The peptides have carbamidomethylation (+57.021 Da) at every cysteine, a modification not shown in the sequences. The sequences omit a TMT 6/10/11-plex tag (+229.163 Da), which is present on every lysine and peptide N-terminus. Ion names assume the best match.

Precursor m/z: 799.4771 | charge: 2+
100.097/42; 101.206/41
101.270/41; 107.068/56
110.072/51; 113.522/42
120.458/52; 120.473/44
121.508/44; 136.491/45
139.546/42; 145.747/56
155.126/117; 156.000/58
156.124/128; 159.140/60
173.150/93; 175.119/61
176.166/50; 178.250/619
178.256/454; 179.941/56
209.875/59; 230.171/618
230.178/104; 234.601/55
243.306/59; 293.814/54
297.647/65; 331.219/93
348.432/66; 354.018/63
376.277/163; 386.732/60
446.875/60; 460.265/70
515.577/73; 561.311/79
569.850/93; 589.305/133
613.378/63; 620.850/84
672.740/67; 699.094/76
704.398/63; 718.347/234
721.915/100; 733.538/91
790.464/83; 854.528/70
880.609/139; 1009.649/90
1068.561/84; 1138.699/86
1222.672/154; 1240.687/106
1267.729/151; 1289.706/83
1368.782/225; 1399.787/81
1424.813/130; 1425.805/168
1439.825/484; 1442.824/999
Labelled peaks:
whole tag	230.171
b4	718.347
y1	376.277
b6	1222.672
y6	1267.729
y3	880.609
b3	589.305
b1	331.219
y5++	569.850
y2	733.538
y4	1009.649
y5	1138.699
prec-H2O++	790.464
a3	561.311
b2	460.265
Candidates, best first:
#1 TEEEFKK	0.99
Chemical formula: C64[13C]12H123N12[15N]3O21
Calculated monoisotopic mass: 1596.9332 Da
Precursor error: +4.1 ppm
Backbone bonds with an ion: 6 of 6
Species: Desulfitobacterium hafniense

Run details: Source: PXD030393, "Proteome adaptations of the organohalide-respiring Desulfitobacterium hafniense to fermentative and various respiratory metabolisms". The sample comes from Desulfitobacterium hafniense DCB-2. Sample conditions: strain: DCB-2; material: cells; extract: OFF-Gel peptide fraction; fraction: 03. Peptides were produced with trypsin as the protease. Fragment spectra were generated by HCD and measured on Orbitrap Fusion Lumos.